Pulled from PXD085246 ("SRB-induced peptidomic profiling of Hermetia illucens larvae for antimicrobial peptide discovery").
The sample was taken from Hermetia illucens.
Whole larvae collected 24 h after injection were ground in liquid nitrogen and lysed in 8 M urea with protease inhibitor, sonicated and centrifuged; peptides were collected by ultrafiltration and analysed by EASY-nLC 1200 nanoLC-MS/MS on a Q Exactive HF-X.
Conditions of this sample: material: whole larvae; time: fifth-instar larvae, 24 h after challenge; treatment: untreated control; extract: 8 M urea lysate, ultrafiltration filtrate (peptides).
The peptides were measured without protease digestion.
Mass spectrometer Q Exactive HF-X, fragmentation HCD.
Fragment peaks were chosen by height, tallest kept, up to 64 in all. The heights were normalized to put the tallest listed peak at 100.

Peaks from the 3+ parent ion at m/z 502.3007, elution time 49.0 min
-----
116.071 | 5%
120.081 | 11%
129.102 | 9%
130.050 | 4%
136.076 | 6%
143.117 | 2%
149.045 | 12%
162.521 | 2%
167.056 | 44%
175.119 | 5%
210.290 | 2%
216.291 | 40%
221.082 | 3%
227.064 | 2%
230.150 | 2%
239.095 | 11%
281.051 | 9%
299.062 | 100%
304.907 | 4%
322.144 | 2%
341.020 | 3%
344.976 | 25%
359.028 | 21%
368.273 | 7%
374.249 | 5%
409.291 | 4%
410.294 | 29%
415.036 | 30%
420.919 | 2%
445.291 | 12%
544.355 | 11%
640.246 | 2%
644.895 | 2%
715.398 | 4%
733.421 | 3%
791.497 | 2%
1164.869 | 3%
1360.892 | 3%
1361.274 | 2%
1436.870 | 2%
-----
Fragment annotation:
mz,ion
120.081,immonium F
130.050,b1+
175.119,y1+
374.249,y3+
445.291,y4+
544.355,y5+
715.398,b7+
Call: [Acetyl]-SSITKGVFVVAAKR
Match confidence: fairly confident
Other possibilities: none close
Modifications: acetylation on the N-terminus
Calculated monoisotopic mass: 1503.8773 Da
Precursor mass error: +2.0 ppm
Intensity explained: 12%
Protein match: Mitochondrial 3-ketoacyl-coa thiolase (HERILL_LOCUS14965, A0A7R8V5Q8)
Residues: 2-15
Protein's organism: Hermetia illucens
Precursor neutral mass: 1503.880 Da